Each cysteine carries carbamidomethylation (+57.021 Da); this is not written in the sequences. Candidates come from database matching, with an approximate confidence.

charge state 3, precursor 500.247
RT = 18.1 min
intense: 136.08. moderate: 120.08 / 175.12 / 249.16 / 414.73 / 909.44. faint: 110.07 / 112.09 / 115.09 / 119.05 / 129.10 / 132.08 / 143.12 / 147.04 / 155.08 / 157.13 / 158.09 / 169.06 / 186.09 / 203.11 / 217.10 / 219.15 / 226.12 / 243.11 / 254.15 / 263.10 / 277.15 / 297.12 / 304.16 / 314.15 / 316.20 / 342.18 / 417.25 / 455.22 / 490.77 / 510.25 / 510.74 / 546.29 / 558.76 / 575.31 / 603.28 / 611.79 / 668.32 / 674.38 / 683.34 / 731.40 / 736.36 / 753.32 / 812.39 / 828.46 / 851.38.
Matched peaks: 175.12 y1 | 304.16 y2 | 417.25 y3 | 546.29 y4 | 683.34 y5 | 342.18 y5 2+ | 812.39 y6 | 909.44 y7 | 455.22 y7 2+ | 611.79 y10 2+ | 277.15 b2 | 158.09 y1-NH3 | 510.25 y8-H2O 2+ | 510.74 y8-NH3 2+ | 603.28 y10-NH3 2+ | 249.16 a2 | 186.09 internal-AN | 226.12 internal-QP | 243.11 internal-NQ | 314.15 internal-ANQ | 110.07 imm(H) | 112.09 imm(R-NH3) | 136.08 imm(Y)
Peptide call: YLANQPEHELER
Reliability: very strong, 99%
Also possible: nothing close
Chemical formula: C65H99N19O22
Bond coverage: 8 of 11
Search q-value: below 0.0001
From protein: Very-long-chain acyl-CoA synthetase (CCNA_02384, A0A0H3CAI6)
Location: 296-307
Measured neutral mass: 1497.719 Da

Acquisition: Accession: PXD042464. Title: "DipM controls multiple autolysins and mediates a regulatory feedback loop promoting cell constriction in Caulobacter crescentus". Origin (species): Caulobacter vibrioides. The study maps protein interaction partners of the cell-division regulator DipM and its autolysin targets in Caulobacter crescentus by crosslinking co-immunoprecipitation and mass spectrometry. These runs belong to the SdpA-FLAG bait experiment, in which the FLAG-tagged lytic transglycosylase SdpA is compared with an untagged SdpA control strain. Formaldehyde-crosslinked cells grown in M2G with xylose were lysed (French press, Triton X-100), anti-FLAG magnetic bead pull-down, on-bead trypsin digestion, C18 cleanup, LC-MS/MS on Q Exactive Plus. Sample conditions: strain: NA1000 derivative; material: cells; extract: anti-FLAG co-immunoprecipitation after formaldehyde crosslinking. Protease used: trypsin. Acquired on Q Exactive Plus with HCD.